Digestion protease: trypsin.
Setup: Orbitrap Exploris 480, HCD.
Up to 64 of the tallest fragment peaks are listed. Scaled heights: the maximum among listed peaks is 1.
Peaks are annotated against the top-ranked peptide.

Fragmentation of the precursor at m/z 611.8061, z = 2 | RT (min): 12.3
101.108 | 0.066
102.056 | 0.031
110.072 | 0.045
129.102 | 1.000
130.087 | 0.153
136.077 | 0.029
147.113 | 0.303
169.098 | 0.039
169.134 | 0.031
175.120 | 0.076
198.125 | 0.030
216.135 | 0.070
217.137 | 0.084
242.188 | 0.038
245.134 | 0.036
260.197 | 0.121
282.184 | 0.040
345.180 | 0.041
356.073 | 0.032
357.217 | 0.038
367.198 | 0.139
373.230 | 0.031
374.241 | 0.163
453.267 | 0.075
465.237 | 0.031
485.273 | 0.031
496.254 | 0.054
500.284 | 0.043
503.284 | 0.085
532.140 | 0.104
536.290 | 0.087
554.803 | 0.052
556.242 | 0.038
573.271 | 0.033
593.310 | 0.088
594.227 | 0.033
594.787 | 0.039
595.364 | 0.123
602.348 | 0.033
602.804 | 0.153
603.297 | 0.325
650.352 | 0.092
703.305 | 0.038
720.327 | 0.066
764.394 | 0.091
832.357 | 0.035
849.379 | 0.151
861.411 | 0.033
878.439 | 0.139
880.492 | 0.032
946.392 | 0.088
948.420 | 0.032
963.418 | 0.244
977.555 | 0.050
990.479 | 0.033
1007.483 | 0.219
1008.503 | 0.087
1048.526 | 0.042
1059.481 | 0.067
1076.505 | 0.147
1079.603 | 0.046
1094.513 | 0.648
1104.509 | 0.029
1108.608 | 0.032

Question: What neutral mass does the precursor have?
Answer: Subtract 1.00728 from the m/z and multiply the result by 2: 1221.598 Da.

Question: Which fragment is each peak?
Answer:
ion	m/z
a1+	101.108
immonium E	102.056
y1-H2O+	129.102
y1-NH3+	130.087
y1+	147.113
b2-H2O+	198.125
b2+	216.135
y2-H2O+	242.188
y2+	260.197
b3+	345.180
y3-NH3+	357.217
y3+	374.241
y4-H2O+	485.273
y4+	503.284
b5-NH3+	556.242
precursor-H2O++	602.804
precursor-NH3++	603.297
y5+	650.352
b6-NH3+	703.305
b6+	720.327
y6+	764.394
b7-NH3+	832.357
b7+	849.379
y7-NH3+	861.411
y7+	878.439
b8-NH3+	946.392
b8+	963.418
y8+	1007.483
b9-NH3+	1059.481
b9+	1076.505
y9+	1094.513

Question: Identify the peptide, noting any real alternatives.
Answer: KSENNFENLK [confident]

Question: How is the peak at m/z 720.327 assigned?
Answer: m/z 720.327 is b6+: the first 6 residues (KSENNF), charge 1+.

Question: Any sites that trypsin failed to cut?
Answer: 1: after K1.

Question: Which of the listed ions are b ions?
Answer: b2, b3, b6, b7, b8 and b9.